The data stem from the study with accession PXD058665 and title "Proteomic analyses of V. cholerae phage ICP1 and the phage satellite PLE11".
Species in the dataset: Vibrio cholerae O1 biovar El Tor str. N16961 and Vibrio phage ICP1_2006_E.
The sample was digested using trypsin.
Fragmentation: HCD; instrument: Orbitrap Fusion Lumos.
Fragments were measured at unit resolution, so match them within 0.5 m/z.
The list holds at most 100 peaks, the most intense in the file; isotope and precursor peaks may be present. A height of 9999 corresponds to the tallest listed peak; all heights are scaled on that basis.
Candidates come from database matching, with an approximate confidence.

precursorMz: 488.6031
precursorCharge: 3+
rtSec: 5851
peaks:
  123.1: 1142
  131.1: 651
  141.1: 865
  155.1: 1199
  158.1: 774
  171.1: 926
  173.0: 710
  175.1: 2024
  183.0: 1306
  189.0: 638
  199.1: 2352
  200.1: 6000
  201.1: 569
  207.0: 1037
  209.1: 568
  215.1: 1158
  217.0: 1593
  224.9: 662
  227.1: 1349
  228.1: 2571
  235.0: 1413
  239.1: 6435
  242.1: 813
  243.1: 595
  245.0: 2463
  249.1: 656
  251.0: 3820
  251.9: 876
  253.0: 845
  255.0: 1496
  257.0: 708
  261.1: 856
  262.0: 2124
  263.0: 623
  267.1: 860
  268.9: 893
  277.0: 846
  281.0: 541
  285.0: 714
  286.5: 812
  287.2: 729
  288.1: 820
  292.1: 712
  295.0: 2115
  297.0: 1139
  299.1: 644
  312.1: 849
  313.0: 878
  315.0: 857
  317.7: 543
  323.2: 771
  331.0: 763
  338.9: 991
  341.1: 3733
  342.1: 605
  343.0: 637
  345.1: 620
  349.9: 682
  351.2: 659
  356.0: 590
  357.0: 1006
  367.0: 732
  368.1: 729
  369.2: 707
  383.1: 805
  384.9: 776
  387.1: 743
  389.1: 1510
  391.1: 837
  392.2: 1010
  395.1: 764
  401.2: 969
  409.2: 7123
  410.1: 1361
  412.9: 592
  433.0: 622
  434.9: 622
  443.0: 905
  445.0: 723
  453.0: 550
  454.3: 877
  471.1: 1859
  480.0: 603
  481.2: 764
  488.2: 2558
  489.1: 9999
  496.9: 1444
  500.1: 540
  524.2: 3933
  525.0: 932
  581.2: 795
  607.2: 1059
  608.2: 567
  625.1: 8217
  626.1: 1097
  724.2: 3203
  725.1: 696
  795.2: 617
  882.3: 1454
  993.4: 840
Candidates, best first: {"NLLIQSAVTDFSR": "99%"}
Calculated mass: 1462.7780 Da
Backbone bonds with an ion: 11 of 12
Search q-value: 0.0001
Protein: Uncharacterized protein ORF123 (ORF123, F1D1E6)
Residues: 113-125
Observed mass: 1462.787 Da
Residues the ladder does not order: N1-L2
Peak identities: 175.1 (y(1)); 262.0 (y(2)); 409.2 (y(3)); 524.2 (y(4)); 625.1 (y(5)); 724.2 (y(6)); 795.2 (y(7)); 882.3 (y(8)); 228.1 (b(2)); 341.1 (b(3)); 454.3 (b(4)); 245.0 (y(2)-NH3); 391.1 (y(3)-H2O); 607.2 (y(5)-H2O); 323.2 (b(3)-H2O); 200.1 (a(2)); 313.0 (a(3) or y(5)(2+)); 410.1 (y(3) 13C); 525.0 (y(4) 13C); 626.1 (y(5) 13C); 725.1 (y(6) 13C)